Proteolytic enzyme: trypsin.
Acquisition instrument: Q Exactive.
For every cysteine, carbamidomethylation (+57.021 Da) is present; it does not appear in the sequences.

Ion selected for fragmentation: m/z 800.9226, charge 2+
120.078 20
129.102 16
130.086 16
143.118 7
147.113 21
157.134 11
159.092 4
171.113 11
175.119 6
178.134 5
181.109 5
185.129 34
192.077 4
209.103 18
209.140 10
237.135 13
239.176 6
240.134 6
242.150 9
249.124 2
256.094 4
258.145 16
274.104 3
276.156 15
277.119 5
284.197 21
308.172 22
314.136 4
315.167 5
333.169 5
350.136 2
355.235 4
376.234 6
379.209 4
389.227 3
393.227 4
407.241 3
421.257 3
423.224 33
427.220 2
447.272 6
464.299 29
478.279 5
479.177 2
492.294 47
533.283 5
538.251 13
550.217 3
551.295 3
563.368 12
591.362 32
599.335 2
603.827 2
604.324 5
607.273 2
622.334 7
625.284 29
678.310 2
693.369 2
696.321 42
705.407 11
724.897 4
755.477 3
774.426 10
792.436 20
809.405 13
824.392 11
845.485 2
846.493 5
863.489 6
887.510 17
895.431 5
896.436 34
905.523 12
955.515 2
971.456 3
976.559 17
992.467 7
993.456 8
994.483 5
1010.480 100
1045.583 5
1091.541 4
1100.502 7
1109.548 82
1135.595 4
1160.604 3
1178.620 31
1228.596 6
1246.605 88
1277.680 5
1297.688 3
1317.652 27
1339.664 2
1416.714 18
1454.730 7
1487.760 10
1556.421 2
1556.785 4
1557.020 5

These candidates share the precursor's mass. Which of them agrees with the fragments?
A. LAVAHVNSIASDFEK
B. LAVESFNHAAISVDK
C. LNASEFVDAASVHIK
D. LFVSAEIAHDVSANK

A: LAVAHVNSIASDFEK.

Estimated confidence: very strong
Assigned peaks: 147.113: y1 | 276.156: y2 | 423.224: y3 | 538.251: y4 | 625.284: y5 | 696.321: y6 | 809.405: y7 | 896.436: y8 | 1010.480: y9 | 1109.548: y10 | 1246.605: y11 | 1317.652: y12 | 1416.714: y13 | 1487.760: y14 | 185.129: b2 | 284.197: b3 | 355.235: b4 | 492.294: b5 | 591.362: b6 | 705.407: b7 | 792.436: b8 | 905.523: b9 | 976.559: b10 | 1178.620: b12 | 1454.730: b14 | 129.102: y1-H2O | 130.086: y1-NH3 | 258.145: y2-H2O | 607.273: y5-H2O | 678.310: y6-H2O | 992.467: y9-H2O | 993.456: y9-NH3 | 1091.541: y10-H2O | 1228.596: y11-H2O | 774.426: b8-H2O | 887.510: b9-H2O | 1045.583: b11-H2O | 1160.604: b12-H2O | 157.134: a2 | 464.299: a5 | 563.368: a6 | 143.118: int. AV-CO | 171.113: int. AV | 181.109: int. AH-CO | 209.103: int. AH | 209.140: int. HV-CO | 237.135: int. HV | 242.150: int. AVA | 249.124: int. FE-CO | 256.094: int. ASD-H2O | 274.104: int. ASD | 277.119: int. FE | 308.172: int. VAH | 315.167: int. NSI | 350.136: int. SDF | 379.209: int. AVAH | 407.241: int. VAHV | 479.177: int. SDFE